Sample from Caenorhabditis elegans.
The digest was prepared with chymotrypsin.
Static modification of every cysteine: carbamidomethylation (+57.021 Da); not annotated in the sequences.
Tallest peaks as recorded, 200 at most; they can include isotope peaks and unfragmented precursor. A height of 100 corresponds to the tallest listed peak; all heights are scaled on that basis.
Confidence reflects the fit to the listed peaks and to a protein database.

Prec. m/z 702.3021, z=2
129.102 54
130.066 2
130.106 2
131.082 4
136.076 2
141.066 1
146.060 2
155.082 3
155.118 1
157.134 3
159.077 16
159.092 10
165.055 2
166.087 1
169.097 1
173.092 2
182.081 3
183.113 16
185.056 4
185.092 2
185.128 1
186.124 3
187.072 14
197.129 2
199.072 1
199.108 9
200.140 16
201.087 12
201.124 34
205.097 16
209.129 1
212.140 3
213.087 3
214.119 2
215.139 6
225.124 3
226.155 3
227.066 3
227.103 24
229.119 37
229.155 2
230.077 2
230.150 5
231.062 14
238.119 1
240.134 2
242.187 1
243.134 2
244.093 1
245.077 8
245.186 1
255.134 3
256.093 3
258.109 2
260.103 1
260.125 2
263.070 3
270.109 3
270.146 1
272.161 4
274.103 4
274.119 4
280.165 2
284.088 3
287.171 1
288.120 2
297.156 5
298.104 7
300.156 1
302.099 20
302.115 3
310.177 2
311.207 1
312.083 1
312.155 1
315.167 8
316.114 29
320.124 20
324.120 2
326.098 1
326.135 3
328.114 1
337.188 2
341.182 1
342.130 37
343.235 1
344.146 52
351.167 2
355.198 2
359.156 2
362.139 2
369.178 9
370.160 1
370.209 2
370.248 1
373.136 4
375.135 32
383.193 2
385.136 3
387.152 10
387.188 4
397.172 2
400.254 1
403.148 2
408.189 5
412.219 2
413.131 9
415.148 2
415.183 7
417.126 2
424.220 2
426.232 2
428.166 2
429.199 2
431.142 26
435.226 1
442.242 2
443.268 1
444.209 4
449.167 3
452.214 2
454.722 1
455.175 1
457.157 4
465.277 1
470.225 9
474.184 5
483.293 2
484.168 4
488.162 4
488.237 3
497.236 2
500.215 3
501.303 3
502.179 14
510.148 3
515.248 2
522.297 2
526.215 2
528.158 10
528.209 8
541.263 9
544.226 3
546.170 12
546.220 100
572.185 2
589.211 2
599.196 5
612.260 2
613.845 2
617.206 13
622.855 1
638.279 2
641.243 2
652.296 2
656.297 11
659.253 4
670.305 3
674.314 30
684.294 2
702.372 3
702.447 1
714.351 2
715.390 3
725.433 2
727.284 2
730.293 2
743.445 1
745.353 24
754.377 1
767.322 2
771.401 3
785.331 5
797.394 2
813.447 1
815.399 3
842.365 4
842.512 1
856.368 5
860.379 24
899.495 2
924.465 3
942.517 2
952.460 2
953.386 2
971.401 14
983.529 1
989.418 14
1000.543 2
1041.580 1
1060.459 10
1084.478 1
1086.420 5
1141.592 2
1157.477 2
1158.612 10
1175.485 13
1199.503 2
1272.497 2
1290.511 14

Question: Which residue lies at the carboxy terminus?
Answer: Tryptophan, written W.

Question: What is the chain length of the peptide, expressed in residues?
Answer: Residue count: 12.

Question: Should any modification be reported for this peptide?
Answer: No reportable modification.

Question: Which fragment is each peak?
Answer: 205.097 -> y1+ +W, 320.124 -> y2+ +D, 449.167 -> y3+ +E, 546.220 -> y4+ +P, 674.314 -> y5+ +K, 745.353 -> y6+ +A, 860.379 -> y7+ +D, 989.418 -> y8+ +E, 1060.459 -> y9+ +A, 1175.485 -> y10+ +D, 1290.511 -> y11+ +D, 229.119 -> b2+ +ID, 344.146 -> b3+ +D, 415.183 -> b4+ +A, 544.226 -> b5+ +E, 659.253 -> b6+ +D, 730.293 -> b7+ +A, 1084.478 -> b10+ +KPE, 1199.503 -> b11+ +D, 302.115 -> y2-H2O+, 528.209 -> y4-H2O+, 842.365 -> y7-H2O+, 1157.477 -> y10-H2O+, 1272.497 -> y11-H2O+, 326.135 -> b3-H2O+, 397.172 -> b4-H2O+, 526.215 -> b5-H2O+, 641.243 -> b6-H2O+, 201.124 -> a2+, 387.188 -> a4+, 159.077 -> internal DA-CO, 173.092 -> internal AE-CO, 187.072 -> internal DA, 199.108 -> internal PE-CO, 200.140 -> internal AK, 201.087 -> internal AE, 226.155 -> internal KP, 227.066 -> internal ED-H2O, 227.103 -> internal PE, 231.062 -> internal DD, 245.077 -> internal ED, 298.104 -> internal DAE-H2O, 302.099 -> internal DDA, 315.167 -> internal DAK, 316.114 -> internal DAE, 324.120 -> internal PED-H2O, 337.188 -> internal KPE-H2O, 342.130 -> internal PED, 355.198 -> internal KPE, 387.152 -> internal AEDA, 412.219 -> internal DAKP, 426.232 -> internal AKPE, 431.142 -> internal DDAE, 444.209 -> internal EDAK, 470.225 -> internal KPED, 159.092 -> immonium W

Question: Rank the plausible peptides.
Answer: IDDAEDAKPEDW
Estimated probability: 99%

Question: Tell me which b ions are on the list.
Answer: b2, b3, b4, b5, b6, b7, b10 and b11.